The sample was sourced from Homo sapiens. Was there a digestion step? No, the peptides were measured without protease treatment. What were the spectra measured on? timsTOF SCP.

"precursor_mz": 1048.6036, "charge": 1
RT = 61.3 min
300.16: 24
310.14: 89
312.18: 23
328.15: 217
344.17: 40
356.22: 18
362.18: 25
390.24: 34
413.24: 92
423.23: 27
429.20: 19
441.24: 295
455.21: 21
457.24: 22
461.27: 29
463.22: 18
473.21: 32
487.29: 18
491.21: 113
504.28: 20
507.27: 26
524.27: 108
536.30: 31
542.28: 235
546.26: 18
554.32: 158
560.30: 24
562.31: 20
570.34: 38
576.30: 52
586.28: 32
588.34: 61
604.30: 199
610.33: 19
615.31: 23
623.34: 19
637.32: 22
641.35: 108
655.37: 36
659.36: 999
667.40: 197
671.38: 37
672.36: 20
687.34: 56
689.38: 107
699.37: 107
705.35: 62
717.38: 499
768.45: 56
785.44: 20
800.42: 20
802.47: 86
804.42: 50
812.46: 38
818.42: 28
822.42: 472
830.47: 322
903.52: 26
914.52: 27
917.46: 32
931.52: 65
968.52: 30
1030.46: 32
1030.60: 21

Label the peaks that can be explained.
461.27 y4
562.31 y5 +T
659.36 y6 +P
822.42 y7 +Y
390.24 b3 +LLY
487.29 b4 +P
588.34 b5 +T
717.38 b6 +E
830.47 b7 +I
931.52 b8 +T
641.35 y6-18
804.42 y7-18
570.34 b5-18
699.37 b6-18
812.46 b7-18
689.38 a6
802.47 a7
903.52 a8
1030.60 parent-18
310.14 int. PTE-18
328.15 int. PTE
362.18 int. YPT
441.24 int. PTEI
491.21 int. YPTE
542.28 int. PTEIT

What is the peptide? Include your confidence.
* LLYPTEITV: 99%

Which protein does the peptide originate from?
Integrin alpha-3 (ITGA3, P26006), residues 830 to 838.

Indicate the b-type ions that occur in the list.
b3, b4, b5, b6, b7 and b8.

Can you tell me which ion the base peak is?
That's y6 at m/z 659.36, in other words the last 6 residues (PTEITV), charge 1+.